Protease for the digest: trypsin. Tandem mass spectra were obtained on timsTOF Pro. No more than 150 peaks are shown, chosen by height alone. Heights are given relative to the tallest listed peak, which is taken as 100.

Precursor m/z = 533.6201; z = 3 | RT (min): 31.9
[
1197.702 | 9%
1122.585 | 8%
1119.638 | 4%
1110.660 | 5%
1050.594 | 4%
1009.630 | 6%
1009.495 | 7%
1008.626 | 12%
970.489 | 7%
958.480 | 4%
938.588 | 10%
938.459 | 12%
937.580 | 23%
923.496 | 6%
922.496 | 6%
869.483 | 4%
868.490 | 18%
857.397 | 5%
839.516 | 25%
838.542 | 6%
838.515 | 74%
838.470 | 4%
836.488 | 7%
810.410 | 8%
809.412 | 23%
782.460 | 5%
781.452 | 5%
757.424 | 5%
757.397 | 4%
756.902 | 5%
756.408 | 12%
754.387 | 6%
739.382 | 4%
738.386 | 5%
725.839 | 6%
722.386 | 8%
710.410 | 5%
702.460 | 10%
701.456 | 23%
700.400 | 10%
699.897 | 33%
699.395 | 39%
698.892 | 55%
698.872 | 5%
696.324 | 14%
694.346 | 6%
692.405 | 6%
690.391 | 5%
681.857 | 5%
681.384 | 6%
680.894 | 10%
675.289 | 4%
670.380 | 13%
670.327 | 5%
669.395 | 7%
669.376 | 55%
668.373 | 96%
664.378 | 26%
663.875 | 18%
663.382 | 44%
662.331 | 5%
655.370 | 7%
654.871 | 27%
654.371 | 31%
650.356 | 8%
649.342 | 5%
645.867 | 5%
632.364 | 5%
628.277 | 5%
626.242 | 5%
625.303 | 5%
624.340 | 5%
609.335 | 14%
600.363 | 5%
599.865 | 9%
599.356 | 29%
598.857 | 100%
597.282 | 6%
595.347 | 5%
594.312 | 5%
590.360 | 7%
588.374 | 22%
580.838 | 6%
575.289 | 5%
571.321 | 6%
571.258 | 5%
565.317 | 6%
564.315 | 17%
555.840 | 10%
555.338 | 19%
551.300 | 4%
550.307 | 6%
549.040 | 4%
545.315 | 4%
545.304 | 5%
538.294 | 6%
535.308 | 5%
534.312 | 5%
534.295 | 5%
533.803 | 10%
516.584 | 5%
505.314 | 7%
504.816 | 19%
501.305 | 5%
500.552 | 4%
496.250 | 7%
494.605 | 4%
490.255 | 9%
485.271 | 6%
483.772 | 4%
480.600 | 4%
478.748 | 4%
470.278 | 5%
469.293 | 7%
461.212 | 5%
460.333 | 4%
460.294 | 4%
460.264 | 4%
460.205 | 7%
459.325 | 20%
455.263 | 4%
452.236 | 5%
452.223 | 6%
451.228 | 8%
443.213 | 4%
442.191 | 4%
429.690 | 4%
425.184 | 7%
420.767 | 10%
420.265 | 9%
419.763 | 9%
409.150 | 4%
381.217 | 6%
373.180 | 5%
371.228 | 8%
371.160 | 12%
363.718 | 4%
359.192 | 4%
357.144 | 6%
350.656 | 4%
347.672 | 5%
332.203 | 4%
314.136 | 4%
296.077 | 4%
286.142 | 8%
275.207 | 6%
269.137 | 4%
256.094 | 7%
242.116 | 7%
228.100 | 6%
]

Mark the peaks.
256.094 (b3-18), 275.207 (y2), 359.192 (int. STAV), 419.763 (y7^2), 420.265 (y7^2+i), 451.228 (int. HLEA), 459.325 (y4), 460.294 (y8-18^2), 469.293 (y8^2), 504.816 (y9^2), 505.314 (y9^2+i), 555.338 (y10^2), 555.840 (y10^2+i), 588.374 (y5), 597.282 (b12-18^2), 598.857 (y11^2), 599.356 (y11^2+i), 654.371 (y12-18^2), 654.871 (y12-18^2+i), 655.370 (y12-18^2+2i), 663.382 (y12^2), 690.391 (y13-17^2), 698.892 (y13^2), 699.395 (y13^2+i), 699.897 (y13^2+2i), 700.400 (y13^2+3i), 701.456 (y6), 702.460 (y6+i), 756.408 (y14^2), 838.515 (y7), 839.516 (y7+i), 937.580 (y8), 938.588 (y8+i), 1008.626 (y9), 1009.630 (y9+i)

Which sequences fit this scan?
1) SDAESTAVHLEALKK (99%)

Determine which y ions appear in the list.
y2, y4, y5, y6, y7, y8, y9, y10, y11, y12, y13 and y14.

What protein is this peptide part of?
Nesprin-1 (SYNE1, Q8NF91), residues 4266 to 4280.